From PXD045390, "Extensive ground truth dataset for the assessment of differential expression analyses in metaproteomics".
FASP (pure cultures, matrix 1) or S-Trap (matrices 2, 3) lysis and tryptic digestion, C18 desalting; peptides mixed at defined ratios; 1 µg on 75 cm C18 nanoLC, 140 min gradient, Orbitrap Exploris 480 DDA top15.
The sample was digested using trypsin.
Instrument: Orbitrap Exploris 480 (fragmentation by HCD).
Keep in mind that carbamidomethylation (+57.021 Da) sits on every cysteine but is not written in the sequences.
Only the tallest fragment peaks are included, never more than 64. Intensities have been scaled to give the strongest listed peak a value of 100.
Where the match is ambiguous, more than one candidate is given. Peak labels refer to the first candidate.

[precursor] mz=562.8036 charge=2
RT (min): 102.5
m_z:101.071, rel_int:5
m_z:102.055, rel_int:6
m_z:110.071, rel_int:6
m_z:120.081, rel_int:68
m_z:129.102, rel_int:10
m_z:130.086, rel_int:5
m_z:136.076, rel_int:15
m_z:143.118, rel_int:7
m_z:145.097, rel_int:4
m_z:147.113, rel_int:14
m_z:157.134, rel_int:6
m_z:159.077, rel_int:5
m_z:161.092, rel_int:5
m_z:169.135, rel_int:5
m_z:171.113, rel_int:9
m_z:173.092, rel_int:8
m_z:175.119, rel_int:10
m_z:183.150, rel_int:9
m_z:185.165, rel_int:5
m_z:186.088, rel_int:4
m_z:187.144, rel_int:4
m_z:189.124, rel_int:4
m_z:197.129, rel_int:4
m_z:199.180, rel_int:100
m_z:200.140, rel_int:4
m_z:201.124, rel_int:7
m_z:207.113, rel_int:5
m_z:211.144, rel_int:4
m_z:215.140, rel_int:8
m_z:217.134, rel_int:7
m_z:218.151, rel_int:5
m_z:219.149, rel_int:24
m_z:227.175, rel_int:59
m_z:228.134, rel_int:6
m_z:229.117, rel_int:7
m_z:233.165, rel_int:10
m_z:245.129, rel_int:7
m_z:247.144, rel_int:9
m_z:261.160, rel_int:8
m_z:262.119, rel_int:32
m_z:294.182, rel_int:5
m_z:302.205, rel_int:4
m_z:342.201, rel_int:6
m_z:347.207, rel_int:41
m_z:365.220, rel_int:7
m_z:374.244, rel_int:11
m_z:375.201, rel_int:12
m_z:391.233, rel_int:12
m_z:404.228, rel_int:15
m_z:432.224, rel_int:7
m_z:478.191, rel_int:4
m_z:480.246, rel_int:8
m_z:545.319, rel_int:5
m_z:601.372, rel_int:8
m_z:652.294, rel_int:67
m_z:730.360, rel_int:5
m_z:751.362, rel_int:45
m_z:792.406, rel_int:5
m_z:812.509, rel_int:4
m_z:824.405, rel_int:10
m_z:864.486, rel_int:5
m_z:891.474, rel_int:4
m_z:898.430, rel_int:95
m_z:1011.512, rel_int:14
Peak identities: 120.081 = imm F, 129.102 = y1-H2O, 130.086 = y1-NH3, 147.113 = y1, 199.180 = a2, 200.140 = y2-H2O, 201.124 = y2-NH3, 218.151 = y2, 219.149 = FV-CO internal, 227.175 = b2, 233.165 = LF-CO internal, 247.144 = FV internal, 261.160 = LF internal, 347.207 = y3-H2O, 365.220 = y3, 374.244 = b3, 480.246 = y4, 652.294 = y6, 751.362 = y7, 898.430 = y8, 1011.512 = y9
Interpretation: LLFVGDDFAK (99%)
Modified residues: none; Precursor error: +1.1 ppm; Share of listed intensity explained: 67%; Backbone bonds with an ion: 8 of 9; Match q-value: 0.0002; Organism: Rhizobium johnstonii; Observed mass: 1123.593 Da; Residues the ladder does not order: G5-D6